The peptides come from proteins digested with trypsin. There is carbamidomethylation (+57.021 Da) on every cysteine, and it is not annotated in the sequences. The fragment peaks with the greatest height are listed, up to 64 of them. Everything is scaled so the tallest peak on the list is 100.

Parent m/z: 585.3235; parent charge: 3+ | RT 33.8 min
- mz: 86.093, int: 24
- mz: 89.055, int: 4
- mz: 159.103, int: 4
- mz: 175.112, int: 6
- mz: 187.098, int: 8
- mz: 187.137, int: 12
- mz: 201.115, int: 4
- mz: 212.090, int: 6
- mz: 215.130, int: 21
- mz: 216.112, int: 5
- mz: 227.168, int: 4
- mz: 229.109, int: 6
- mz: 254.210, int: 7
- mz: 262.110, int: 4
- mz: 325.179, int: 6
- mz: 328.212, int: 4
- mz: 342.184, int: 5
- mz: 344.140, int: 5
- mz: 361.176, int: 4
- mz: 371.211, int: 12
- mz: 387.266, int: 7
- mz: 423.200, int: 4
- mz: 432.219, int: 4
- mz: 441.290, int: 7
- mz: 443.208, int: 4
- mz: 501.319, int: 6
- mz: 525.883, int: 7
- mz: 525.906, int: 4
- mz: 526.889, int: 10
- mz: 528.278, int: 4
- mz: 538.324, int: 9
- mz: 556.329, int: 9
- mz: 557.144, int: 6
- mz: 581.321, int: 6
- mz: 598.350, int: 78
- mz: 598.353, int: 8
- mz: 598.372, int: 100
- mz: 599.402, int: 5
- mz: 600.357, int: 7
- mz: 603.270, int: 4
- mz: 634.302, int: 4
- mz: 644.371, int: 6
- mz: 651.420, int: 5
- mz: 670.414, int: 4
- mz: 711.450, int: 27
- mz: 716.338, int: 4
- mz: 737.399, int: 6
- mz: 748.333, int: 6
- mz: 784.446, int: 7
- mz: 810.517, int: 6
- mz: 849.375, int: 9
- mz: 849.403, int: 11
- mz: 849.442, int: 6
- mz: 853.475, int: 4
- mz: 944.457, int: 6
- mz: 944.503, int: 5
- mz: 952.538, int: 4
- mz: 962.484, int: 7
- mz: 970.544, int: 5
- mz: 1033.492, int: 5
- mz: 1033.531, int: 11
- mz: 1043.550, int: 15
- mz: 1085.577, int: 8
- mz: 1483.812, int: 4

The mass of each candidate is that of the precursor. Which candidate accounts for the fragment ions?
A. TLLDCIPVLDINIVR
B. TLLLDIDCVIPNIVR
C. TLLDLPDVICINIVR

B (TLLLDIDCVIPNIVR). b and y ions matched in the spectrum: 3 for A, 11 for B and 3 for C.

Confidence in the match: 99%
Interpreted peaks: y5 = 598.372; y6 = 711.450; imm. L/I = 86.093; b9 = 1043.550; b5-H2O = 538.324; b5 = 556.329; y9 = 1085.577; b7 = 784.446; y3 = 387.266; b8 = 944.457; y4 = 501.319; y7 = 810.517; y8 = 970.544; b6-H2O = 651.420